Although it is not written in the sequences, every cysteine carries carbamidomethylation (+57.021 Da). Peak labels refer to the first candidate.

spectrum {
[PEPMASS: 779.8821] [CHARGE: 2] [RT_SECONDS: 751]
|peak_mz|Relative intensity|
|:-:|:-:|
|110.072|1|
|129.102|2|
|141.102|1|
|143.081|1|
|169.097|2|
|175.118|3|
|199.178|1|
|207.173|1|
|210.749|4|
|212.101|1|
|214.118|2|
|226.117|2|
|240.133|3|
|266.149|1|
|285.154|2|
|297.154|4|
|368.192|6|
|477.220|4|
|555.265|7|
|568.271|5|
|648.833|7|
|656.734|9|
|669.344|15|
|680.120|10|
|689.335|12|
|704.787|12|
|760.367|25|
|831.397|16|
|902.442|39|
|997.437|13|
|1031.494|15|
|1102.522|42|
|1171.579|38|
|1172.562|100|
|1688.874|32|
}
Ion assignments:
- 175.118: y1 +R
- 689.335: y9
- 760.367: y10 +A
- 831.397: y11 +A
- 902.442: y12 +A
- 1031.494: y13 +E
- 1102.522: y14 +A
- 143.081: b2 +AA
- 214.118: b3 +A
- 285.154: b4 +A
- 368.192: b5-H2O
Candidate sequences:
1. AAAATAAEAAAGGAGGGASR | 99%
Modified residues: none; Molecular formula: C61H103N23O25; Matched intensity: 37%; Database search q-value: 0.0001; From protein: Midasin (CHLRE_03g161800v5, A0A2K3DWG3); Location: 4827-4846; Precursor neutral mass: 1557.750 Da

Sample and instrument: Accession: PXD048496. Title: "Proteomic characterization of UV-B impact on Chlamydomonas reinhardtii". The sample analysed here came from Chlamydomonas reinhardtii. Conditions of this sample: material: cells, membrane-enriched pellet; treatment: control (UV-B blocked); time: 16 h; medium: High Salt Medium. Digested with trypsin. Spectra were acquired on Q Exactive HF.